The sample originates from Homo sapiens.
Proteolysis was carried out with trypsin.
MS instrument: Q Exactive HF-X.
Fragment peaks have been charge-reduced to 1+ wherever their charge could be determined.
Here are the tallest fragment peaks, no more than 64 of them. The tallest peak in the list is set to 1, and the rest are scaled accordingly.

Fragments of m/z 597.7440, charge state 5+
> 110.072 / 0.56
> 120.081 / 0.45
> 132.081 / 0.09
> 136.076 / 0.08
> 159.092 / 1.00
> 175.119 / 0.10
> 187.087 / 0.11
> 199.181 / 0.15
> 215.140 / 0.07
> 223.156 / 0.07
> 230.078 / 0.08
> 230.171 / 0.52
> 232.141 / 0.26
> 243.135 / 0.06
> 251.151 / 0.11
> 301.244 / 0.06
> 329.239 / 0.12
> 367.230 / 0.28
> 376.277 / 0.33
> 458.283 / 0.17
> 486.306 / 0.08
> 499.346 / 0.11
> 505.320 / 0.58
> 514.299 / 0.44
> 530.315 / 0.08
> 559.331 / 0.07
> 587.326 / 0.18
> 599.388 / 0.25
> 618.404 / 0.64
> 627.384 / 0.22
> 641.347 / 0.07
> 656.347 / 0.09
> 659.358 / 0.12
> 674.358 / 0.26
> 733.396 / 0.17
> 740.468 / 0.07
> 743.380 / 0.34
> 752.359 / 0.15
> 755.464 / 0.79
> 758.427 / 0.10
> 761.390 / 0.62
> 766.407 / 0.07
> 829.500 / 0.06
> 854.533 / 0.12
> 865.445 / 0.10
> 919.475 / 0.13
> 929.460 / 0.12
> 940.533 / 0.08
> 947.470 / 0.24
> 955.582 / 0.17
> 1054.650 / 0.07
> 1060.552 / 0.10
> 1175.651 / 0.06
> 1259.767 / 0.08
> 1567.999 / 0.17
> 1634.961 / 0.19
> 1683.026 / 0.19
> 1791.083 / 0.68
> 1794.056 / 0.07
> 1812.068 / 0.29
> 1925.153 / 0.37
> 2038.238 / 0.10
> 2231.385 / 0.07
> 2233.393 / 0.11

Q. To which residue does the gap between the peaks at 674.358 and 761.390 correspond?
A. A gap of 87.032 fits serine (S), residue mass 87.032.

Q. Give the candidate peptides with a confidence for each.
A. {"[TMT6plex]-VEESSWLIEDGK[TMT6plex]VVTVHLEK[TMT6plex]": 0.99}

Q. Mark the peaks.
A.
- y(1), 376.277
- y(2), 505.320
- y(3), 618.404
- y(4), 755.464
- y(5), 854.533
- y(6), 955.582
- y(7), 1054.650
- y(10), 1567.999
- y(11), 1683.026
- y(12), 1812.068
- y(13), 1925.153
- y(14), 2038.238
- b(1), 329.239
- b(2), 458.283
- b(3), 587.326
- b(4), 674.358
- b(5), 761.390
- b(6), 947.470
- b(7), 1060.552
- y(12)-H2O, 1794.056
- b(4)-H2O, 656.347
- b(5)-H2O, 743.380
- b(6)-H2O, 929.460
- b(17)-NH3^2, 1175.651
- a(1), 301.244
- a(3), 559.331
- a(5), 733.396
- a(6), 919.475
- IE-CO internal, 215.140
- HL-CO internal, 223.156
- IE internal, 243.135
- HL internal, 251.151
- DGK[TMT6plex] internal, 530.315
- EDGK[TMT6plex] internal, 659.358
- Imm-H, 110.072
- Imm-W, 159.092
- tag ion, 230.171

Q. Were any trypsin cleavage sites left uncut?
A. Count: 1. Location: after K12.

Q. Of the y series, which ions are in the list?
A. y1, y2, y3, y4, y5, y6, y7, y10, y11, y12, y13 and y14.

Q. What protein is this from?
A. Nuclear migration protein nudC (NUDC, Q9Y266), residues 228 to 247.